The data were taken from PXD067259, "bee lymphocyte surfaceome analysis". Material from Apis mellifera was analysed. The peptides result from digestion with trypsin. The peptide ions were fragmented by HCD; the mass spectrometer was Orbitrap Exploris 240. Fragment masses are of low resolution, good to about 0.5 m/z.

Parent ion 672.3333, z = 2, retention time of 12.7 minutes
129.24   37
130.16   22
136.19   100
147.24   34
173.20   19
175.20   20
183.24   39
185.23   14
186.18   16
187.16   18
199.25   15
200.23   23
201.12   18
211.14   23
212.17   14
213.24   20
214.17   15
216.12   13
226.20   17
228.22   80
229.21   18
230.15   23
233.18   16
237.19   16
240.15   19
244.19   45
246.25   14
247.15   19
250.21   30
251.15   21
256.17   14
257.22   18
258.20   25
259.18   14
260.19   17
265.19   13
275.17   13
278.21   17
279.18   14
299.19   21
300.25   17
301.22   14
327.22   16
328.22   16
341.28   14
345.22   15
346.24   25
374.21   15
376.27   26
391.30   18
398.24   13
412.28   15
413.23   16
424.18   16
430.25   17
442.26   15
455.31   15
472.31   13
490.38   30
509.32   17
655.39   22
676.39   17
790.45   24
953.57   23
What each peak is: 147.24 = y(1) +K | 275.17 = y(2) +Q | 376.27 = y(3) +T | 490.38 = y(4) +N | 676.39 = y(6) +SV | 790.45 = y(7) +N | 953.57 = y(8) +Y | 228.22 = b(2) +IN | 391.30 = b(3) +Y | 129.24 = y(1)-H2O | 257.22 = y(2)-H2O | 258.20 = y(2)-NH3 | 472.31 = y(4)-H2O | 211.14 = b(2)-NH3 | 374.21 = b(3)-NH3 | 200.23 = a(2) | 136.19 = immonium Y
Rank 1: INYYNSVNTQK
Reliability: 99%
Competing matches: none
Modifications: none; Chemical formula: C59H90N16O20; Monoisotopic mass: 1342.6517 Da; Bonds covered: 8 of 10; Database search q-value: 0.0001; Protein: Sulfhydryl oxidase (LOC725287, A0A7M7FYF7); Residues: 558-568; Species: Apis mellifera; Precursor neutral mass: 1342.652 Da; Order not fixed by the main ion series: I1-N2, S6-V7